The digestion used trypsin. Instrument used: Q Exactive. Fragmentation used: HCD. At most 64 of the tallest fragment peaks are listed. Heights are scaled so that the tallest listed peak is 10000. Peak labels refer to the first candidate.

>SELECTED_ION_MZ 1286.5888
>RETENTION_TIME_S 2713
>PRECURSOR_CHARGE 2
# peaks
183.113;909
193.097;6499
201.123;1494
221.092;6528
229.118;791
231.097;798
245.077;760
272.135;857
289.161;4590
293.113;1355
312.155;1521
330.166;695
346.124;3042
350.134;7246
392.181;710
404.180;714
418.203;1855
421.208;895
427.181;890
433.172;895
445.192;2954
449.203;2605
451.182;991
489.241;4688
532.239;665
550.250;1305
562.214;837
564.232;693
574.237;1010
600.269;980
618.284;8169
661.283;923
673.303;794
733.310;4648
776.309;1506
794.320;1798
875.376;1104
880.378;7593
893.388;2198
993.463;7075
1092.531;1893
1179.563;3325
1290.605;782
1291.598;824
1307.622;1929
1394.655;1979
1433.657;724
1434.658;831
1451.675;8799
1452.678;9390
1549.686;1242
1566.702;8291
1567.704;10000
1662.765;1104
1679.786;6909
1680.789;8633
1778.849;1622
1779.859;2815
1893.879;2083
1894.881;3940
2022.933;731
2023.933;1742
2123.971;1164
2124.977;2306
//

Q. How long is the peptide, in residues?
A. A total of 23 residues.

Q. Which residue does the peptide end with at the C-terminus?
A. Arginine (R)

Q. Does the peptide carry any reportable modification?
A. No, none to report.

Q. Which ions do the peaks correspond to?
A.
183.113,VT-H2O internal
193.097,a2
201.123,VT internal
221.092,b2
229.118,EV internal
231.097,TE internal
245.077,ED internal
272.135,y2-NH3
289.161,y2
293.113,YE internal
312.155,EVT-H2O internal
330.166,EVT internal
346.124,TED internal
350.134,b3
392.181,YEV internal
418.203,y3
421.208,a4
445.192,VTED internal
449.203,b4
489.241,y4
532.239,b5-H2O
550.250,b5
600.269,y5-H2O
618.284,y5
661.283,b6-H2O
733.310,y6
776.309,b7-H2O
794.320,b7
875.376,b8-H2O
880.378,y7
893.388,b8
993.463,y8
1092.531,y9
1179.563,y10
1290.605,y11-NH3
1291.598,y11-NH3 M+1
1307.622,y11
1394.655,y12
1433.657,y13-H2O
1434.658,y13-NH3
1451.675,y13
1452.678,y13 M+1
1549.686,y14-NH3
1566.702,y14
1567.704,y14 M+1
1662.765,y15-NH3
1679.786,y15
1680.789,y15 M+1
1778.849,y16
1779.859,y16 M+1
1893.879,y17
1894.881,y17 M+1
2022.933,y18
2023.933,y18 M+1
2123.971,y19
2124.977,y19 M+1

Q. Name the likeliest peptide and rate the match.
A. {"GYEVTEDVIDGSQSVIFDEAENR": "confident"}

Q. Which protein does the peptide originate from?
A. Ornithine carbamoyltransferase (Cthe_1869, A3DGL1, Acetivibrio thermocellus), residues 270 to 292.